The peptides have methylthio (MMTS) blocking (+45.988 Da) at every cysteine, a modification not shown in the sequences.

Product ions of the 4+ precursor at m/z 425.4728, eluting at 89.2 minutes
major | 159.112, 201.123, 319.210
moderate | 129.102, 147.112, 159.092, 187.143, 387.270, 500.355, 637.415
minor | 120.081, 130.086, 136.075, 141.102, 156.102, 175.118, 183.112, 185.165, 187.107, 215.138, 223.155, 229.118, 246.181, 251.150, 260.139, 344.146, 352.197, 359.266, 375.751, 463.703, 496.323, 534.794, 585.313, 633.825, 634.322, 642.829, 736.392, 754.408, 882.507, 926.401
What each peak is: 147.112: y1 +K, 246.181: y2 +V, 359.266: y3 +L, 496.323: y4 +H, 754.408: y6 +EE, 882.507: y7 +K, 534.794: y8(2+) +W, 585.313: y9(2+) +T, 642.829: y10(2+) +D, 187.107: b2 +SV, 129.102: y1-18, 130.086: y1-17, 736.392: y6-18, 633.825: y10-18(2+), 634.322: y10-17(2+), 159.112: a2, 344.146: int DLD, 159.092: immonium W
Sequence: SVDLDTWKEEHLVK
Probability correct: 0.99
Mods: none
Elemental formula: C76H119N19O25
Calculated monoisotopic mass: 1697.8625 Da
Intensity explained: 43%
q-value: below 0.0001
Protein match: ADP-ribosylation factor GTPase-activating protein effector protein 2 (AGE2, P40529)
Position in protein: 63-76
Species: Saccharomyces cerevisiae
Measured neutral mass: 1697.862 Da

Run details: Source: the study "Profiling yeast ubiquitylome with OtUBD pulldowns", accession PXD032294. The sample was prepared from Saccharomyces cerevisiae. The sample was digested using trypsin. Spectra from Q Exactive.